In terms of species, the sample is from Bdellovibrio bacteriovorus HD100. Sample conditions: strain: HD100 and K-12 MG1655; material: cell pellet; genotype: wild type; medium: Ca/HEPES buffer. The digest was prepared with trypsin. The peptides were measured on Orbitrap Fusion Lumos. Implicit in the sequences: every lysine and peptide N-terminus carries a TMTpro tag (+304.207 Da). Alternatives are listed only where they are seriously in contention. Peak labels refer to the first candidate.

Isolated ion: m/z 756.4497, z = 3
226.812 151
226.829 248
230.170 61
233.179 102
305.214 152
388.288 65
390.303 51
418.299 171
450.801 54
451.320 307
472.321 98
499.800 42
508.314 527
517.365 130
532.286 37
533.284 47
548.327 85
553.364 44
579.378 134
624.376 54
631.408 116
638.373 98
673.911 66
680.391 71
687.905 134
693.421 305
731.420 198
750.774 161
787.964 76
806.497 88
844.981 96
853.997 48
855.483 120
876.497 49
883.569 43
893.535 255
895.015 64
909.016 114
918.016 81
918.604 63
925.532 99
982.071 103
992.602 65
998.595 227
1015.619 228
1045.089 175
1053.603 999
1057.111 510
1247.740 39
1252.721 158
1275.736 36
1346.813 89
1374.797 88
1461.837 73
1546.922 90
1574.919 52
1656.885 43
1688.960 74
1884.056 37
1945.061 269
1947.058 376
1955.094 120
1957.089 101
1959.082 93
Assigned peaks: 451.32 (y1), 579.38 (y2), 693.42 (y3), 806.50 (y4), 893.54 (y5), 992.60 (y6), 1252.72 (y8), 925.53 (y13++), 418.30 (b1), 517.37 (b2), 631.41 (b3), 450.80 (b5++), 1015.62 (b6), 508.31 (b6++), 1275.74 (b8), 638.37 (b8++), 1374.80 (b9), 687.91 (b9++), 1461.84 (b10), 731.42 (b10++), 1574.92 (b11), 787.96 (b11++), 1688.96 (b12), 844.98 (b12++), 909.02 (b13++), 883.57 (b5-NH3), 998.60 (b6-NH3), 499.80 (b6-NH3++), 548.33 (b7-NH3++), 390.30 (a1), 1247.74 (a8), 1346.81 (a9), 1546.92 (a11), 750.77 (p-NH3+++), 305.21 (whole tag)
Potential peptides:
1. LVNLRDPYVSINQK: 0.99
Modifications: only the fixed ones | Chemical formula: C90[13C]14H173N23[15N]4O28 | Precursor error: -1.0 ppm | Protein: PLD phosphodiesterase domain-containing protein (Bd1257, Q6MNJ6) | Species: Bdellovibrio bacteriovorus